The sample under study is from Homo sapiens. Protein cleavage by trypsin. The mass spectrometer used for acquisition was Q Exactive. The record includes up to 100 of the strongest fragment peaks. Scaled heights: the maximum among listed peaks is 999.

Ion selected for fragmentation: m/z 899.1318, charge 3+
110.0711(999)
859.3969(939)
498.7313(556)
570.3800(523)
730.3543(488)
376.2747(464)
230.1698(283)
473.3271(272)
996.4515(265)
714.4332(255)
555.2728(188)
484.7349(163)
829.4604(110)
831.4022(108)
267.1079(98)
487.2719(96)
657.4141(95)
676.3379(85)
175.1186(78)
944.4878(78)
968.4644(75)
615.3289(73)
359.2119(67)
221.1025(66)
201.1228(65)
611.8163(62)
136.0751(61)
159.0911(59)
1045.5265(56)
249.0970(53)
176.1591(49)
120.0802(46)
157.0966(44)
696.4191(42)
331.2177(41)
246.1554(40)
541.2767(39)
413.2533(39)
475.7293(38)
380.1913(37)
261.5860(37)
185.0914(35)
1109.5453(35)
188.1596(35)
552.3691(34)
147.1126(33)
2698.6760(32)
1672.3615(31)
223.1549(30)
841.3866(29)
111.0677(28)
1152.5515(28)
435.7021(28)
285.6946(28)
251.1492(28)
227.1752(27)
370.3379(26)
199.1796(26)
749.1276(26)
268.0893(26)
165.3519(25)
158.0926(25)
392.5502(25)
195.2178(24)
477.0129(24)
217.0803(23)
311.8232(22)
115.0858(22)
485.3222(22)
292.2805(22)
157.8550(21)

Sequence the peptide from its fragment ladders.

For precursor m/z 899.1318 and charge 3+: neutral mass 2694.374 Da.

Series: y; read from: C-terminus; start: water plus a proton (19.018):
y1 376.2747: +357.2569 = K(+229.16)
y2 473.3271: +97.0524 = P
y3 570.3800: +97.0529 = P
y4 657.4141: +87.0341 = S
y5 714.4332: +57.0191 = G
y6 829.4604: +115.0272 = perhaps D
y7 944.4878: +115.0274 = D
y8 1045.5265: +101.0387 = T
MH+ exceeds the last y ion by 1649.85, corresponding to a stretch that the mass alone does not identify

b-ion series, N-terminus onward, starting at 1.007 (a proton):
b1 359.2119: +358.2046 = E with the terminal +229.16
b2 487.2719: +128.0600 = Q
b3 615.3289: +128.0570 = Q
b4 730.3543: +115.0254 = D
b5 859.3969: +129.0426 = E
b6 996.4515: +137.0546 = H
b7 1109.5453: +113.0938 = L/I

The complement of y 1045.5265 lies 541.32 from b 1109.5453: a stretch that the mass alone does not identify

That gives (tmt)-EQQDEHL(541.32 Da)TD(115.0272 Da)GSPPK(tmt); these steps do not settle the rest. Any L could be I.

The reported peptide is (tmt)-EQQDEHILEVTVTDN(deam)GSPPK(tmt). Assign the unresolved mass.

The gap of 541.32 is LEVTV, calculated 541.311.
The gap of 115.0272 is N(deam), calculated 115.027.
Its calculated mass is 2694.375 Da, and the precursor gives 2694.374.

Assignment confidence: firm, 99%
Peak annotations:
110.0711	imm(H)
859.3969	b5
498.7313	b6++
570.3800	y3
730.3543	b4
376.2747	y1
230.1698	whole tag
473.3271	y2
996.4515	b6
714.4332	y5
555.2728	b7++
829.4604	y6
831.4022	a5
267.1079	internal-EH
487.2719	b2
657.4141	y4
676.3379	b9++
944.4878	y7
968.4644	a6
615.3289	b3
359.2119	b1
201.1228	internal-VT
611.8163	b8++
1045.5265	y8
249.0970	internal-EH-H2O
157.0966	internal-SP-CO
696.4191	y5-H2O
331.2177	a1
380.1913	internal-EHI
185.0914	internal-SP
1109.5453	b7
552.3691	y3-H2O
223.1549	internal-HI-CO
841.3866	b5-H2O
285.6946	y3++
251.1492	internal-HI
227.1752	internal-IL
199.1796	internal-IL-CO
217.0803	internal-TD